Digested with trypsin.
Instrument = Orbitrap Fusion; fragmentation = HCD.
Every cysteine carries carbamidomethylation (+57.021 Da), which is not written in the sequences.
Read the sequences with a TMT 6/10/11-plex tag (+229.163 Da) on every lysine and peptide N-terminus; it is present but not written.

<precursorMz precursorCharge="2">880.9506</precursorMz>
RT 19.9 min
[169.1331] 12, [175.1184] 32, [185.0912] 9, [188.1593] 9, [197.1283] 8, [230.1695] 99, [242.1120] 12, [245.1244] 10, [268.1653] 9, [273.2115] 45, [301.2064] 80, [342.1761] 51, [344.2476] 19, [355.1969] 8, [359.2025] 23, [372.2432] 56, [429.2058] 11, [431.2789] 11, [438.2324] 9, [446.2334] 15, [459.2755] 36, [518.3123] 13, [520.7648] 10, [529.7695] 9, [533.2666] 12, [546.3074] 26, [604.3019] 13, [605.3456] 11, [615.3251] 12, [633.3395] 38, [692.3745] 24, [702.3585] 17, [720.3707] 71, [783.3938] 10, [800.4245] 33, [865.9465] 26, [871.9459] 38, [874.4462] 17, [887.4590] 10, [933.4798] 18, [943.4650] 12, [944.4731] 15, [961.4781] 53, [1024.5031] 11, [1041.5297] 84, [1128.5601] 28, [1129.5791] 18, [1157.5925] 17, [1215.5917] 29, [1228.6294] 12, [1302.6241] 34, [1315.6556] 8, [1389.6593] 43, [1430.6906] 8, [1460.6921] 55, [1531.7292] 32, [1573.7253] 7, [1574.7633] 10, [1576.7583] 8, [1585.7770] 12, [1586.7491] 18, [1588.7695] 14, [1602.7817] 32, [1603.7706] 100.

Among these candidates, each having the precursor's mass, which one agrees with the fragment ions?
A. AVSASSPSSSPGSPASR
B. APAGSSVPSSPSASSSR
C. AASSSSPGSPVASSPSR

Result: C, AASSSSPGSPVASSPSR. Matched fragment ions of the b and y series: 3 for A, 3 for B and 25 for C.

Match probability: 0.99
Ion assignments: [(230.1695, "cleaved tag"), (1041.5297, "y11"), (301.2064, "b1"), (720.3707, "b6"), (372.2432, "b2"), (1460.6921, "y16"), (961.4781, "b9"), (342.1761, "y3-NH3"), (273.2115, "a1"), (1389.6593, "y15"), (871.9459, "precursor-H2O++"), (633.3395, "b5"), (459.2755, "b3"), (1302.6241, "y14"), (800.4245, "y8"), (175.1184, "y1"), (1215.5917, "y13"), (1128.5601, "y12"), (546.3074, "b4"), (692.3745, "a6"), (359.2025, "y3"), (344.2476, "a2"), (933.4798, "a9"), (702.3585, "b6-H2O"), (1157.5925, "b11"), (874.4462, "b8"), (446.2334, "y4"), (944.4731, "y10"), (518.3123, "a4"), (604.3019, "y6"), (533.2666, "y5"), (615.3251, "b5-H2O"), (1228.6294, "b12"), (169.1331, "internal PV-CO"), (943.4650, "b9-H2O"), (242.1120, "internal SPG"), (605.3456, "a5"), (429.2058, "y4-NH3"), (1024.5031, "y11-NH3"), (431.2789, "a3"), (245.1244, "y2-NH3"), (783.3938, "y8-NH3"), (887.4590, "y9"), (185.0912, "internal SP"), (268.1653, "internal PVA"), (438.2324, "internal PGSPV"), (197.1283, "internal PV"), (1315.6556, "b13"), (355.1969, "internal SPVA")]